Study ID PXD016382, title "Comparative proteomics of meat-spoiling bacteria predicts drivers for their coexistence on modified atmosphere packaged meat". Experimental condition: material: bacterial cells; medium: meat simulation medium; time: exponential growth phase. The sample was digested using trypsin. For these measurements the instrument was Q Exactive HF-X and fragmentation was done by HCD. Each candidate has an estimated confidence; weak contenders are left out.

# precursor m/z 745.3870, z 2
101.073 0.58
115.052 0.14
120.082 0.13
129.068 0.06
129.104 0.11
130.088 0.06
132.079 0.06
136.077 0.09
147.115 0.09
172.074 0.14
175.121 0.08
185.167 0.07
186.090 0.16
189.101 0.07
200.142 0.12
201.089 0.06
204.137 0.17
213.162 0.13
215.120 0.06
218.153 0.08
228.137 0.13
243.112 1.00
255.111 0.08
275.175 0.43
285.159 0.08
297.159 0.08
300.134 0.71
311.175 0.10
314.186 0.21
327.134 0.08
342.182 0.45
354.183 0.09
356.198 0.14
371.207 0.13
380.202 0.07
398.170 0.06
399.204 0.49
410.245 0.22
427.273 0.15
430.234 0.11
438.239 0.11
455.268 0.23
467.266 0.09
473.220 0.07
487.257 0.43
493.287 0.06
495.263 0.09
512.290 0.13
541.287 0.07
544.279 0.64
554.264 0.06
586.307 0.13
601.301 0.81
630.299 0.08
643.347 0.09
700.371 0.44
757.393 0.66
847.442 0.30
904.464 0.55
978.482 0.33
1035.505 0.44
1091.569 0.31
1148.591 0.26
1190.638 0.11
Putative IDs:
#1 [Carbamidomethyl]-GGQVLMFGVGGPDAK (low, 55%)
#2 GGQVLMFGVGGPD[Carbamidomethyl]AK (very low, 10%)
#3 something else (very low, 35%)
Peak assignments for the leading candidate:
ion	m/z
imm. Q	101.07
b1	115.05
imm. F	120.08
y1-H2O	129.10
y1-NH3	130.09
y1	147.12
b2	172.07
y2-H2O	200.14
y2	218.15
internal-GQV	285.16
b3	300.13
internal-VGGP	311.18
internal-GGPD	327.13
a4	371.21
b4	399.20
y4	430.23
y5	487.26
b5-NH3	495.26
b5	512.29
y6	544.28
y7	643.35
y8	700.37
y9	847.44
y10	978.48
y11	1091.57
y12	1190.64